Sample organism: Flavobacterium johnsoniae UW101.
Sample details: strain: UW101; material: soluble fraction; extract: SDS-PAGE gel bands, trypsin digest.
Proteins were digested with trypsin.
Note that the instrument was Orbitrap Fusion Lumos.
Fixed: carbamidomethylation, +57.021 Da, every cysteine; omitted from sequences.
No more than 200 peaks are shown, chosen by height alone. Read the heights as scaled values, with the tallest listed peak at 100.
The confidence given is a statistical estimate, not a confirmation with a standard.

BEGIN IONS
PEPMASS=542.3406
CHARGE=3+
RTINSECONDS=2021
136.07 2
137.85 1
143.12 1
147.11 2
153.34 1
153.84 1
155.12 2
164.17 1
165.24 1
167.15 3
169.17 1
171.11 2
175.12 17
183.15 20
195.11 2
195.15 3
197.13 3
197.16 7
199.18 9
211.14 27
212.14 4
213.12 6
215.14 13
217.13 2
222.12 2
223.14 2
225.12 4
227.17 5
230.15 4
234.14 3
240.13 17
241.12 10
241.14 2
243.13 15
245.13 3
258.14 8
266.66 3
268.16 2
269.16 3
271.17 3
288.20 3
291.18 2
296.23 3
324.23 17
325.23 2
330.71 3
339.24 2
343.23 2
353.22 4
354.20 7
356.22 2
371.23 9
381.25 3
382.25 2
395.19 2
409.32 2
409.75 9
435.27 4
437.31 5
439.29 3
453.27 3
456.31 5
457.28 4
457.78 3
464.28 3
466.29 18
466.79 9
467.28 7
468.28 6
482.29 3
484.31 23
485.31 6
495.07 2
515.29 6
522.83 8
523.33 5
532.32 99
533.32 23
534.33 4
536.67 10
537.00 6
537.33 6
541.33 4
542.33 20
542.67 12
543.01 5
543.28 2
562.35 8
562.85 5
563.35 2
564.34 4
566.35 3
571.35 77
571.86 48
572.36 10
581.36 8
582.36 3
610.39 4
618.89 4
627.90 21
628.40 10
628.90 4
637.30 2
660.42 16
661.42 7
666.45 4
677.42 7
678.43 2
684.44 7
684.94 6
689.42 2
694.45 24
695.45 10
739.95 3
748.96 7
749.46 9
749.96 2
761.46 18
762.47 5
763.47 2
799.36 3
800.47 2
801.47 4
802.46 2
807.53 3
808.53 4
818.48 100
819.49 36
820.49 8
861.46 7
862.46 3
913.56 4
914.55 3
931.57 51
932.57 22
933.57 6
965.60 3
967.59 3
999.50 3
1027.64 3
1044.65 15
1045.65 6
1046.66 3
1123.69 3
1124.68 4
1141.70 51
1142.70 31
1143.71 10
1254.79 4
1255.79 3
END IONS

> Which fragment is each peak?
y1 175.12
y2 288.20
y3 435.27
y4 532.32
y4++ 266.66
y5 660.42
y5++ 330.71
y6 761.46
y7 818.48
y7++ 409.75
y8 931.57
y8++ 466.29
y9 1044.65
y9++ 522.83
y10 1141.70
y10++ 571.35
y11 1254.79
y11++ 627.90
y12++ 684.44
y13++ 748.96
b2 258.14
b3 371.23
b4 484.31
b5 581.36
b5++ 291.18
b6 694.45
b7 807.53
b9 965.60
y2-NH3 271.17
y4-NH3 515.29
y7-H2O 800.47
y8-H2O 913.56
y8-H2O++ 457.28
y10-H2O 1123.69
y10-NH3 1124.68
y10-H2O++ 562.35
y11-H2O++ 618.89
y13-H2O++ 739.95
b2-H2O 240.13
b2-NH3 241.12
b3-H2O 353.22
b3-NH3 354.20
b4-NH3++ 234.14
b5-NH3 564.34
b6-NH3 677.42
a2 230.15
a3 343.23
a4 456.31
a6 666.45
prec-NH3+++ 536.67
internal-LG-CO 143.12
internal-LG 171.11
internal-LP-CO 183.15
internal-IL-CO 199.18
internal-LP 211.14
internal-EI-CO 215.14
internal-PF-CO 217.13
internal-EI-H2O 225.12
internal-IL 227.17
internal-EI 243.13
internal-PF 245.13
internal-ILP 324.23
internal-EIL 356.22
internal-PLLG 381.25
internal-ILPL 437.31
internal-EILP 453.27
internal-PLLGT 482.29
internal-PLLGTK 610.39
b2-H2O isotope 241.14
internal-ILP isotope 325.23
y8-H2O++ isotope 457.78
y8++ isotope 466.79
b4 isotope 485.31
y9++ isotope 523.33
y4 isotope 533.32
y4 2nd isotope 534.33
prec-NH3+++ isotope 537.00
prec-NH3+++ 2nd isotope 537.33
y10-H2O++ isotope 562.85
y10-H2O++ 2nd isotope 563.35
y10++ isotope 571.86
y10++ 2nd isotope 572.36
b5 isotope 582.36
y11++ isotope 628.40
y11++ 2nd isotope 628.90
y5 isotope 661.42
b6-NH3 isotope 678.43
y12++ isotope 684.94
b6 isotope 695.45
y13++ isotope 749.46
y13++ 2nd isotope 749.96
y6 isotope 762.47
y6 2nd isotope 763.47
y7 isotope 819.49
y7 2nd isotope 820.49
y8 isotope 932.57
y8 2nd isotope 933.57
y9 isotope 1045.65
y9 2nd isotope 1046.66
y10 isotope 1142.70
y10 2nd isotope 1143.71
y11 isotope 1255.79

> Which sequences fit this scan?
KEILPLLGTKPFIR (prob. 99%)

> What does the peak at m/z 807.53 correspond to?
The ion observed at m/z 807.53 is b7. It represents the first 7 residues (KEILPLL), charge 1+.

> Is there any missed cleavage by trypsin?
1 (after K1).

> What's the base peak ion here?
mz=818.48; ion=y7; description=the last 7 residues (GTKPFIR), charge 1+